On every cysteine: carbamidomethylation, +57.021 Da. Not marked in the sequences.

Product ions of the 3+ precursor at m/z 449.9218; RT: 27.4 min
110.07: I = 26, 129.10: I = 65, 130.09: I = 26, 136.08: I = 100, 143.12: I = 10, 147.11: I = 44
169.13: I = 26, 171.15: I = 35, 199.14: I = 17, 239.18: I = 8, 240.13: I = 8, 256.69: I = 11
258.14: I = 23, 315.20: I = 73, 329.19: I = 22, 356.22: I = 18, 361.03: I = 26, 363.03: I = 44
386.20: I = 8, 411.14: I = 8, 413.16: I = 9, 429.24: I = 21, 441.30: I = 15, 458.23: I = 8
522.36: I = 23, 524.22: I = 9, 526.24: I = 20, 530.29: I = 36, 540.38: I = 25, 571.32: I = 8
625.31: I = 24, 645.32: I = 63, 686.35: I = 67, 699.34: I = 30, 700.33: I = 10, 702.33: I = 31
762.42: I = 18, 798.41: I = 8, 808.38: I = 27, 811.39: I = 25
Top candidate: KIKAVYDTNPAK
Posterior probability: 90%
Mods: none | Calculated mass: 1346.7558 Da | Error: -9.1 ppm | Matched intensity: 42% | Bonds covered: 6 of 11 | Protein: Glycolipid transfer protein (GLTP, Q9NZD2) | Location: 55-66 | Protein's organism: Homo sapiens | Observed mass: 1346.744 Da | Order taken from the database: K1-V5, P10-A11
Assignments:
110.07: I = 26 = none, 129.10: I = 65 = y1-H2O, 130.09: I = 26 = y1-NH3, 136.08: I = 100 = imm Y, 143.12: I = 10 = none, 147.11: I = 44 = y1
169.13: I = 26 = none, 171.15: I = 35 = none, 199.14: I = 17 = none, 239.18: I = 8 = none, 240.13: I = 8 = none, 256.69: I = 11 = none
258.14: I = 23 = none, 315.20: I = 73 = y3, 329.19: I = 22 = none, 356.22: I = 18 = none, 361.03: I = 26 = none, 363.03: I = 44 = none
386.20: I = 8 = none, 411.14: I = 8 = none, 413.16: I = 9 = none, 429.24: I = 21 = y4, 441.30: I = 15 = none, 458.23: I = 8 = none
522.36: I = 23 = none, 524.22: I = 9 = none, 526.24: I = 20 = none, 530.29: I = 36 = y5, 540.38: I = 25 = none, 571.32: I = 8 = none
625.31: I = 24 = none, 645.32: I = 63 = y6, 686.35: I = 67 = none, 699.34: I = 30 = none, 700.33: I = 10 = none, 702.33: I = 31 = none
762.42: I = 18 = none, 798.41: I = 8 = none, 808.38: I = 27 = y7, 811.39: I = 25 = none

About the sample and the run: Sampled organism(s): Homo sapiens. Frag. method: HCD.